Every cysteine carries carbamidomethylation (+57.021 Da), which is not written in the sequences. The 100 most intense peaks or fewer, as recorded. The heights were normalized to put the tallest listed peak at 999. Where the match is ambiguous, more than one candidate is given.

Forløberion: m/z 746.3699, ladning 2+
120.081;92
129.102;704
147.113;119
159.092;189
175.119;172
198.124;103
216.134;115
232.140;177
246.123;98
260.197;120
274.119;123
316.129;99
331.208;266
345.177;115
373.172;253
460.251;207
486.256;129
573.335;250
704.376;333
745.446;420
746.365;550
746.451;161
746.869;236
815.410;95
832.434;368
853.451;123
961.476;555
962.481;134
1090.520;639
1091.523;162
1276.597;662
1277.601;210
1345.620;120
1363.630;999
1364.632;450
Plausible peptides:
1. KSWEEQMIEVGR [very strong]
Elemental formula: C64H102N18O21S; Error: +4.3 ppm; Source protein: Transcription factor A, mitochondrial (TFAM, Q00059); Residues: 216-227; Measured neutral mass: 1490.725 Da; Order not shown by the fragments: none
Fragment ions:
  1363.63 y11
  1276.60 y10
  1090.52 y9
  961.48 y8
  746.37 parent++
  1364.63 y11 isotope
  832.43 y7
  704.38 y6
  331.21 y3
  573.34 y5
  746.87 parent++ isotope
  1277.60 y10 isotope
  460.25 y4
  159.09 imm. W
  232.14 y2
  175.12 y1
  1091.52 y9 isotope
  962.48 y8 isotope
  274.12 internal SW
  1345.62 y11-H2O
  216.13 b2
  198.12 b2-H2O
  316.13 internal WE
  246.12 internal SW-CO
  815.41 y7-NH3

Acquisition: The biological material was derived from Homo sapiens. Sample conditions: clinical group: histologically normal; time: adult; material: B cells; extract: basic reversed-phase peptide fractionation; method: basic reversed-phase fractionation, LTQ Orbitrap Elite; fraction: 06. The technique used to fragment the peptides was HCD.